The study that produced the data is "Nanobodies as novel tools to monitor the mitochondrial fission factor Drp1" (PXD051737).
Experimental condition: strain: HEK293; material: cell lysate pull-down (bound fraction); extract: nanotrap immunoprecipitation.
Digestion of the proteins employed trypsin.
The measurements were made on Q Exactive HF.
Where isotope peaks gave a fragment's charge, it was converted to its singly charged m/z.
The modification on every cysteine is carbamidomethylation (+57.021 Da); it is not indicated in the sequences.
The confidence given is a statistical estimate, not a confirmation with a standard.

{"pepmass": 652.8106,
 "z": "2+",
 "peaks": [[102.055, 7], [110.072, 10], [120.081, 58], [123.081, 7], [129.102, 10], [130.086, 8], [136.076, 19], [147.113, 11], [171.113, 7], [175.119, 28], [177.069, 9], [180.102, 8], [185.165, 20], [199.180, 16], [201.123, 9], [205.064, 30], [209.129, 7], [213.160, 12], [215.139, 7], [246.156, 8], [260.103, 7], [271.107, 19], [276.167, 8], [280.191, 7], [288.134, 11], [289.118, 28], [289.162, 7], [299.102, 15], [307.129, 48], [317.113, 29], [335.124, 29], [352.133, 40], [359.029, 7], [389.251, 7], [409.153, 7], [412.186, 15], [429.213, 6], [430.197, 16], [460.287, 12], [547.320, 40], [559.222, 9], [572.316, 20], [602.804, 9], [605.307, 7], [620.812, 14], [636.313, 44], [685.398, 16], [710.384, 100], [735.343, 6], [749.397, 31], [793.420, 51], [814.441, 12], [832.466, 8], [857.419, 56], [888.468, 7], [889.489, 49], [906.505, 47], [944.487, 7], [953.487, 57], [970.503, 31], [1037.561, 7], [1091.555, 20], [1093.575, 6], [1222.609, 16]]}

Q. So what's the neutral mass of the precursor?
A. The calculation (m/z − 1.00728) × 2 returns 1303.607 Da.

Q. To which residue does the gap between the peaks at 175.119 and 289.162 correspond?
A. The difference is 114.043, which corresponds to asparagine (N), residue mass 114.043.

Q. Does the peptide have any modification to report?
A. Yes; oxidation on M1 and oxidation on M8.

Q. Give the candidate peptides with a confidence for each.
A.
1. M(ox)GFGFISM(ox)INR, probability 0.99

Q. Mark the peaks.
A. immonium F = 120.081, y(8) = 953.487, y(8)-CH4SO = 889.489, y(5) = 636.313, b(3) = 352.133, y(6) = 749.397, b(2) = 205.064, y(1) = 175.119, y(5)-CH4SO = 572.316, y(6)-CH4SO = 685.398, precursor-CH4SO++ = 620.812, b(3)-CH4SO = 288.134, a(2) = 177.069, y(7)-CH4SO = 832.466, y(2) = 289.162, b(4) = 409.153, b(6)-CH4SO = 605.307, y(10)-CH4SO = 1093.575

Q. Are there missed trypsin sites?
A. Missed cleavages: none.

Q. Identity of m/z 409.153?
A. mz=409.153; ion=b(4); description=the first 4 residues (MGFG), charge 1+

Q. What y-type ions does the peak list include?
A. y1, y2, y5, y6 and y8.

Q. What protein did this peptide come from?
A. Protein lin-28 homolog B (LIN28B, Q6ZN17), residues 41 to 51.